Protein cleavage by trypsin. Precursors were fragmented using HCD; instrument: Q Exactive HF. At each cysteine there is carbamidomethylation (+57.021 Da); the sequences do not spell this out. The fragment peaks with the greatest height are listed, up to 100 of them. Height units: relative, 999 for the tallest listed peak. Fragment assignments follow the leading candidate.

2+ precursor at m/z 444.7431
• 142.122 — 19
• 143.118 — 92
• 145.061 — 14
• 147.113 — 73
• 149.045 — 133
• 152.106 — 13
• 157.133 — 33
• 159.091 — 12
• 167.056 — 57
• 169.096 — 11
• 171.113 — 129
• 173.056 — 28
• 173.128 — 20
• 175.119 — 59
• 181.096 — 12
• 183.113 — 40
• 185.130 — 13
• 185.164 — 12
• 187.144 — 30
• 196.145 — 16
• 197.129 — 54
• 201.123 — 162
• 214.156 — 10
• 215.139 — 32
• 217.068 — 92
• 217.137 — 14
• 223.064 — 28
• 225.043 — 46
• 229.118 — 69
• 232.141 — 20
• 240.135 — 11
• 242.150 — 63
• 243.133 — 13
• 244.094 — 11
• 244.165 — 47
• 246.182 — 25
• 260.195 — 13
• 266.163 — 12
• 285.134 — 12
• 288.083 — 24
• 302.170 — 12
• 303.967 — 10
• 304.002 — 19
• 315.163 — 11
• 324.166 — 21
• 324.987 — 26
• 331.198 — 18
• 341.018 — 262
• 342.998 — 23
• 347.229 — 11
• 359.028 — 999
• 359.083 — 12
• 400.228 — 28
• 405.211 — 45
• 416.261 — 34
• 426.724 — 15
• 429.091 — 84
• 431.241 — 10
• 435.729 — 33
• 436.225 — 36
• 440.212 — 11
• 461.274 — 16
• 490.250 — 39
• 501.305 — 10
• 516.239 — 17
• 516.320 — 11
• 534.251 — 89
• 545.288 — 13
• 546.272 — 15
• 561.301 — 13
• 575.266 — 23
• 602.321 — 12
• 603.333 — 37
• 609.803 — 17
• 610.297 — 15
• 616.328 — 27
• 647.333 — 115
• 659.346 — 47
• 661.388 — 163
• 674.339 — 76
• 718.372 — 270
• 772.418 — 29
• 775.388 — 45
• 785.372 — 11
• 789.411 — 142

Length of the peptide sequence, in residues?
Length: 8 residues.

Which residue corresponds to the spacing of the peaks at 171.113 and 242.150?
The interval measures 71.037 and matches alanine (A), residue mass 71.037.

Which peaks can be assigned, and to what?
175.12	y(1) +R
405.21	y(3) +TE
534.25	y(4) +E
647.33	y(5) +L
718.37	y(6) +A
789.41	y(7) +A
171.11	b(2) +VA
242.15	b(3) +A
516.24	y(4)-H2O
315.16	y(5)-H2O 2+
143.12	a(2)
214.16	a(3)
436.23	prec-NH3 2+

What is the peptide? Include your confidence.
VAALETER [99%]

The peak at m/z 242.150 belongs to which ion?
The peak at m/z 242.150 comes from b(3), that is, the first 3 residues (VAA), charge 1+.

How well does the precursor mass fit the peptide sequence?
The error is +0.5 ppm, given a calculated m/z of 444.7429.

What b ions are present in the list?
b2 and b3.

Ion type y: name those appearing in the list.
y1, y3, y4, y5, y6 and y7.